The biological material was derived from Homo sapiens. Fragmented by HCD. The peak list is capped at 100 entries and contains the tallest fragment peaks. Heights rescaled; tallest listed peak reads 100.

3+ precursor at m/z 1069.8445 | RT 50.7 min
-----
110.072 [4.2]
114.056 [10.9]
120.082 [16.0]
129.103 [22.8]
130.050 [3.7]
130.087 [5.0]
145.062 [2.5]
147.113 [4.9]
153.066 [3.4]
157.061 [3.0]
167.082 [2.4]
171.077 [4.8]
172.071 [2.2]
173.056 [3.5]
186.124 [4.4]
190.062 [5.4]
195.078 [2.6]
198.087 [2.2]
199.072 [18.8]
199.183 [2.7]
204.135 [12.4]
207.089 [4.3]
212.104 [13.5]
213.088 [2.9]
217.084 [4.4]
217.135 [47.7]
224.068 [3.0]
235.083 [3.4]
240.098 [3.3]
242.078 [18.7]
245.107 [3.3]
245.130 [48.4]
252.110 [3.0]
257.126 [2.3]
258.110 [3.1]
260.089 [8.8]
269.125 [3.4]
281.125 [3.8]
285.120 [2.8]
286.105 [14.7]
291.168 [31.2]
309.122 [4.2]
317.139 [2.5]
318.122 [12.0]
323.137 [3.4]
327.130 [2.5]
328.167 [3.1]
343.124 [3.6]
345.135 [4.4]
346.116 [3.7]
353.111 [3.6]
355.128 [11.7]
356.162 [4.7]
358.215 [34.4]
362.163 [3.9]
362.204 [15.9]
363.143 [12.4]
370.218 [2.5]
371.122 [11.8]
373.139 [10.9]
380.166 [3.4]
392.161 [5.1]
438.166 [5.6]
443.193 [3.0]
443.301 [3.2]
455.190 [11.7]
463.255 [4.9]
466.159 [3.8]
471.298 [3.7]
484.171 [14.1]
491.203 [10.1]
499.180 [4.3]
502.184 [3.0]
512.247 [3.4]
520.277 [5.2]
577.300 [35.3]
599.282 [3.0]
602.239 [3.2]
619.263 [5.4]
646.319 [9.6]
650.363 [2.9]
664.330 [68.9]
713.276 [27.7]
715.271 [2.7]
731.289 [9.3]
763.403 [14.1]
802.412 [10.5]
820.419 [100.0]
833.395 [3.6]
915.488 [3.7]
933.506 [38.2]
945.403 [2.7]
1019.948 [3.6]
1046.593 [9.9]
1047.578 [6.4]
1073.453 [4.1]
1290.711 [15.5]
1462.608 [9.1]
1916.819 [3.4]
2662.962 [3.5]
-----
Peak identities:
- 110.072: immonium H
- 120.082: immonium F
- 129.103: y1-H2O
- 130.087: y1-NH3
- 145.062: internal SG
- 147.113: y1
- 186.124: y2-H2O
- 199.072: internal ES-H2O
- 204.135: y2
- 217.084: internal ES
- 217.135: internal PF-CO
- 245.130: internal PF
- 291.168: y3
- 358.215: internal PFL
- 362.204: y4
- 463.255: y5
- 471.298: internal PFLI
- 520.277: y6
- 577.300: y7
- 646.319: y8-H2O
- 664.330: y8
- 763.403: y9
- 802.412: y10-H2O
- 820.419: y10
- 915.488: y11-H2O
- 933.506: y11
- 1046.593: y12
- 1290.711: y14
Candidate peptides: {"[Acetyl]-EDC[Carbamidomethyl]ESPAPEADRPHQRPFLIGVSGGTASGK": 0.90}
Formula: C135H211N41O48S
Monoisotopic mass: 3206.5051 Da
Source protein: Uridine-cytidine kinase 1 (UCK1, Q9HA47)
Organism: Homo sapiens
Observed mass: 3206.512 Da